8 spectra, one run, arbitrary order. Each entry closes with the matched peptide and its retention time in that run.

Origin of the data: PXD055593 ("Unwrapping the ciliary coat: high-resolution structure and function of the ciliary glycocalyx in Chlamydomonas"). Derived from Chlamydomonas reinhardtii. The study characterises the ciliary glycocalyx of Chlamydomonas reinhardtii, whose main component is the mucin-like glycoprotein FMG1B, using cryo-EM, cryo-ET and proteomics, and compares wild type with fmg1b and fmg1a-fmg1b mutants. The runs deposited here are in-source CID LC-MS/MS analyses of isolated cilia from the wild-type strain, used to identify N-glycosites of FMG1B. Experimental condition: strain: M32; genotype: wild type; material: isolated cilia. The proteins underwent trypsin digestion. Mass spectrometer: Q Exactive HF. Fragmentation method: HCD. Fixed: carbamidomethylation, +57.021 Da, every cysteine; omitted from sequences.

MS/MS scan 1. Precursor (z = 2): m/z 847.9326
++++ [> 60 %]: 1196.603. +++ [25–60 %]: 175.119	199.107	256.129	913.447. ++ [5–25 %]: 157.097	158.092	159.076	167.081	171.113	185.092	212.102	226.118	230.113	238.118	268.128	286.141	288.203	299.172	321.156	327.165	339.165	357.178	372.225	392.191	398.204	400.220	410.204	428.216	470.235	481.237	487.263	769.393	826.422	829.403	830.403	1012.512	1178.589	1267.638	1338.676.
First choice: TPSAAAPSVSGPGGAPSAGR (almost certain)
Peak identities: PS-CO internal (157.10); y1-NH3+ (158.09); SA internal (159.08); PS-H2O internal (167.08); a2+ (171.11); y1+ (175.12); PS internal (185.09); b2+ (199.11); GPG internal (212.10); GAP internal (226.12); SAA internal (230.11); PSA-H2O internal (238.12); PSA internal (256.13); b3-H2O+ (268.13); b3+ (286.14); PSAA internal (327.17); b4-H2O+ (339.17); b4+ (357.18); PSAAA internal (398.20); a5+ (400.22); b5-H2O+ (410.20); b5+ (428.22); y5-NH3+ (470.24); b6-H2O+ (481.24); y5+ (487.26); y9+ (769.39); y10+ (826.42); y11+ (913.45); y12+ (1012.51); y14-H2O+ (1178.59); y14+ (1196.60); y15+ (1267.64); y16+ (1338.68)
Eluted at 64.5 min

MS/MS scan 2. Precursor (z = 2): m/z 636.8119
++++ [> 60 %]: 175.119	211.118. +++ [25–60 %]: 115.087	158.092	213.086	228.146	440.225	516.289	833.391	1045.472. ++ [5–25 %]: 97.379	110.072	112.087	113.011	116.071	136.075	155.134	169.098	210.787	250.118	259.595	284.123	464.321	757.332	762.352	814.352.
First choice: ARPDAMDGAAAAR (almost certain)
Peak identities: imm(R-NH3) (112.09); y1-NH3+ (158.09); y1+ (175.12); b2-NH3+ (211.12); PD internal (213.09); b2+ (228.15); PDA internal (284.12); b4+ (440.23); y6+ (516.29); b7+ (757.33); y8+ (762.35); b8+ (814.35); y9+ (833.39); y11+ (1045.47)
Eluted at 41.6 min

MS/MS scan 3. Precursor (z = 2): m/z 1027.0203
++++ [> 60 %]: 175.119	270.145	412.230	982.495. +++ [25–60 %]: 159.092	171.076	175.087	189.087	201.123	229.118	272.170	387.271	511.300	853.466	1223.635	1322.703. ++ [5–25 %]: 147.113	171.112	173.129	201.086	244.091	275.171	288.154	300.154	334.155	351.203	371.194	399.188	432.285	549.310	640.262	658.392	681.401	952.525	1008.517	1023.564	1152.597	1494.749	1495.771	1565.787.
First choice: STVEAAGDVAEAVGDAVVHGAK (almost certain)
Peak identities: y1+ (147.11); b2-H2O+ (171.08); VA internal (171.11); b2+ (189.09); EA internal (201.09); y2-NH3+ (201.12); VE internal (229.12); AGD internal (244.09); b3-H2O+ (270.15); y3+ (275.17); b3+ (288.15); VEA internal (300.15); VEAA internal (371.19); b4-H2O+ (399.19); y4+ (412.23); y5+ (511.30); y7+ (681.40); y10+ (952.53); y11+ (1023.56); y12+ (1152.60); y13+ (1223.64); y14+ (1322.70); y16+ (1494.75); y17+ (1565.79)
Eluted at 136.5 min

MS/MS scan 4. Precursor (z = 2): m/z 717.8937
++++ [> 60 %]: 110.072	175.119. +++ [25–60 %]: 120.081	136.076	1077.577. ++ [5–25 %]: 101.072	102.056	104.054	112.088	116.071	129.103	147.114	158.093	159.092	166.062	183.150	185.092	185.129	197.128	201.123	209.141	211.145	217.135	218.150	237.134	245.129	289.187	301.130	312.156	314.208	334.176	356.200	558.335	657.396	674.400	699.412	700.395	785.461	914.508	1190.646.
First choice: FPIYEQVAGAALR (almost certain)
Peak identities: imm(Q) (101.07); imm(E) (102.06); imm(R-NH3) (112.09); imm(F) (120.08); imm(Y) (136.08); y1-NH3+ (158.09); y1+ (175.12); PI-CO internal (183.15); AL internal (185.13); PI internal (211.15); a2+ (217.14); b2+ (245.13); y6+ (558.34); y7+ (657.40); y8+ (785.46); y9+ (914.51); y10+ (1077.58); y11+ (1190.65)
Eluted at 131.6 min

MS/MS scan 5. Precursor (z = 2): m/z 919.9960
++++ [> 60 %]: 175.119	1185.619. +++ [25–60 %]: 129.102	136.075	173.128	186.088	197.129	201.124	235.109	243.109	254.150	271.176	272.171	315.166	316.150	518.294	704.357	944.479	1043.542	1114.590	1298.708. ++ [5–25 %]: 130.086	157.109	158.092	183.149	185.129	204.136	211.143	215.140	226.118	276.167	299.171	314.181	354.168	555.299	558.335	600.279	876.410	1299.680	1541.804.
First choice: AGGLGGQLAAVQEELQAAR (almost certain)
Peak identities: y1-H2O+ (157.11); a3+ (158.09); y1+ (175.12); b3+ (186.09); GGQ internal (243.11); a4+ (271.18); b4+ (299.17); y5+ (558.34); y8+ (944.48); y9+ (1043.54); y10+ (1114.59); y11+ (1185.62); y12+ (1298.71)
Eluted at 148.1 min

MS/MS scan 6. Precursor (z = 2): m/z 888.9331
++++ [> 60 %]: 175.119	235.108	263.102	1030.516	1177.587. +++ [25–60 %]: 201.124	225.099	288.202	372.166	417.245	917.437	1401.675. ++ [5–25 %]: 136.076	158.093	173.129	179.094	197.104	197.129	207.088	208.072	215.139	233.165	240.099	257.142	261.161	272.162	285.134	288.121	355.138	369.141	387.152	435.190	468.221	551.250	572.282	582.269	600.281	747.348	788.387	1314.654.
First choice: DFISHFLEQQDELR (almost certain)
Peak identities: y1-NH3+ (158.09); IS-CO internal (173.13); y1+ (175.12); SH-CO internal (197.10); IS internal (201.12); SH-H2O internal (207.09); SH internal (225.10); FI-CO internal (233.17); a2+ (235.11); HF-CO internal (257.14); FI internal (261.16); b2+ (263.10); HF internal (285.13); y2+ (288.20); SHF internal (372.17); y3+ (417.25); a5+ (572.28); b5-H2O+ (582.27); b5+ (600.28); b6+ (747.35); y6+ (788.39); y7+ (917.44); y8+ (1030.52); y9+ (1177.59); y10+ (1314.65); y11+ (1401.68)
Eluted at 153.3 min

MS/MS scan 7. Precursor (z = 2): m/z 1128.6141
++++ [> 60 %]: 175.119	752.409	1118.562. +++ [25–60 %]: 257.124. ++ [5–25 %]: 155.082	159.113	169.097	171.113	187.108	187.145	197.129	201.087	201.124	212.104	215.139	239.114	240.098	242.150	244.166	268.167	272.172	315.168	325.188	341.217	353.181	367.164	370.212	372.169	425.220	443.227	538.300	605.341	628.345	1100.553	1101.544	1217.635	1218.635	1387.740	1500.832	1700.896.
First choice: SVQQIAELGLVPPGDFPAVYR (almost certain)
Peak identities: PG internal (155.08); a2+ (159.11); b2-H2O+ (169.10); LG internal (171.11); y1+ (175.12); b2+ (187.11); VP internal (197.13); AE internal (201.09); QI internal (242.15); QQ internal (257.12); PAV internal (268.17); b3+ (315.17); PPGD internal (367.16); QQI internal (370.21); b4-H2O+ (425.22); b4+ (443.23); b5-H2O+ (538.30); y5+ (605.34); y6+ (752.41); y10-H2O+ (1100.55); y10-NH3+ (1101.54); y10+ (1118.56); y11+ (1217.64); y11+ M+1 (1218.64); y13+ (1387.74); y14+ (1500.83); y16+ (1700.90)
Eluted at 170.9 min

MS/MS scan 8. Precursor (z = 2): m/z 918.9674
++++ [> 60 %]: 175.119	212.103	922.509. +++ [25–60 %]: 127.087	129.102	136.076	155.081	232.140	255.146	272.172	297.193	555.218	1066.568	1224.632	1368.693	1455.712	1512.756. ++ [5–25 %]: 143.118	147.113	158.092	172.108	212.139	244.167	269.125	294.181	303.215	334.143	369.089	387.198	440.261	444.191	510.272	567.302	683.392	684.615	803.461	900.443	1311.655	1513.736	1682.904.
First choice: GPGLGSGSGTGSPAAGVSPAPR (almost certain)
Peak identities: a2+ (127.09); b2+ (155.08); y1-NH3+ (158.09); y1+ (175.12); b3+ (212.10); y2-NH3+ (255.15); y2+ (272.17); y4+ (440.26); y5-NH3+ (510.27); y7+ (683.39); y10+ (922.51); y12+ (1066.57); y14+ (1224.63); y15+ (1311.66); y16+ (1368.69); y17+ (1455.71); y18+ (1512.76)
Eluted at 72.9 min